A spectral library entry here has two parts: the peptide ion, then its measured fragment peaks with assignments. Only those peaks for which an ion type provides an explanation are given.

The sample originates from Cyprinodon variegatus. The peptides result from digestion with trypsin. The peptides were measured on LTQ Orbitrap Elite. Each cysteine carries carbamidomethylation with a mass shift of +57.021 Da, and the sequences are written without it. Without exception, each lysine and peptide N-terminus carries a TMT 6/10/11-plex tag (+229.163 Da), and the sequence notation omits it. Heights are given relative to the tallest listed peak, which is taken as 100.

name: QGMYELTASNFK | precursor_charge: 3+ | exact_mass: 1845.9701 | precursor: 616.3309
MZ             norm. int. (%) annotation
============================================
102.0550       11             immonium E
104.0532       4              immonium M
120.0809       15             immonium F
136.0756       28             immonium Y
145.0971       6              TA-CO internal
173.0928       5              TA internal
197.1284       11             LT-H2O internal
215.1399       6              LT internal
230.1704       52             whole tag
293.1146       5              YE internal
358.2284       9              b(1)
376.2762       36             y(1)
415.2505       25             b(2)
518.2958       20             a(3)
523.3448       28             y(2)
546.2908       66             b(3)
620.3633       4              y(3)-NH3
637.3872       16             y(3)
681.3593       17             a(4)
707.3962       5              y(4)-NH3
709.3538       62             b(4)
724.4199       32             y(4)
795.4591       9              y(5)
810.4019       30             a(5)
838.3967       100            b(5)
896.5031       9              y(6)
923.4834       4              a(6)
951.4802       13             b(6)
$$$$
How sure: 99%

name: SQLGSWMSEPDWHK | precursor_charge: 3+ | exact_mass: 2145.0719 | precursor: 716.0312
MZ             norm. int. (%) annotation
============================================
102.0549       5              immonium E
104.0530       13             immonium M
110.0712       20             immonium H
159.0916       100            immonium W
185.0922       4              PD-CO internal
213.0871       17             PD internal
230.1703       84             whole tag
246.1231       5              SW-CO internal
274.1185       5              SW internal
317.2028       10             b(1)
376.2757       76             y(1)
417.2660       7              a(2)
513.3340       98             y(2)
530.3488       8              a(3)
541.3190       11             b(3)-NH3
558.3450       23             b(3)
615.3663       33             b(4)
674.4033       22             a(5)
682.3860       12             y(3)-NH3
684.3862       19             b(5)-H2O
699.4142       30             y(3)
702.3982       75             b(5)
814.4374       8              y(4)
860.4828       22             a(6)
888.4767       32             b(6)
911.4913       30             y(5)
1019.5172      7              b(7)
$$$$
How sure: 99%